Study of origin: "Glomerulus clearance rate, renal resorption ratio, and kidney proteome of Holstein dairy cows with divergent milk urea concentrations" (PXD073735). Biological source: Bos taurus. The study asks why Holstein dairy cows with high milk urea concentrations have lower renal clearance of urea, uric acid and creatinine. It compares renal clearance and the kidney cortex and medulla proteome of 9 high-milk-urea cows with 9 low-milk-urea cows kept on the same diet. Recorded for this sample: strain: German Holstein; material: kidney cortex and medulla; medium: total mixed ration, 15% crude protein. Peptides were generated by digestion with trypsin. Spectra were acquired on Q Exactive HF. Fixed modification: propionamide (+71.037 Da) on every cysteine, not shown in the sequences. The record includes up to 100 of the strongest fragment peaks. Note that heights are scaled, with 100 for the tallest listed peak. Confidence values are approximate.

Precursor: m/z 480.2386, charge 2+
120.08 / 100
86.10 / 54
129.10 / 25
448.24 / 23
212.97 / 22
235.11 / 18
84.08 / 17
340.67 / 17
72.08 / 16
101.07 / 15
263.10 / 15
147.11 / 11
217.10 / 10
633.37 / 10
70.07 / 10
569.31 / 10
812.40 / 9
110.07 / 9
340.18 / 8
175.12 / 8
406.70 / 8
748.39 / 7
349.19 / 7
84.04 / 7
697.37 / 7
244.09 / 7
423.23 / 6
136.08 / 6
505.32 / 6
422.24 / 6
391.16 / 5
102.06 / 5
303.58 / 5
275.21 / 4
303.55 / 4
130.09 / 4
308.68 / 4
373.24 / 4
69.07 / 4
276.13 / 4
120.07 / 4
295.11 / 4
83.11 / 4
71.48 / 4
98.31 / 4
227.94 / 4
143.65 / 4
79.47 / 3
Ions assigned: imm(Q-NH3) 84.04 | imm(K-NH3) 84.08 | imm(Q) 101.07 | imm(F) 120.08 | y(1)-H2O 129.10 | y(1)-NH3 130.09 | y(1) 147.11 | a(2) 235.11 | DQ internal 244.09 | b(2) 263.10 | y(2) 275.21 | QF internal 276.13 | FM[+15.9949] internal 295.11 | y(5)-NH3++ 340.67 | y(5)++ 349.19 | b(3) 391.16 | y(6)++ 406.70 | y(3) 422.24 | precursor-CH4SO++ 448.24 | y(4) 569.31 | y(5)-CH4SO 633.37 | y(5) 697.37 | y(6)-CH4SO 748.39 | y(6) 812.40
Best match: FDQFM[+15.9949]KK (very strong)
Molecular formula: C44H66N10O12S | Theoretical neutral mass: 958.4582 Da | Intensity explained: 62% | Bonds covered: 6 of 6 | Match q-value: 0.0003 | Species: Bos taurus | Termini: one end was not made by the enzyme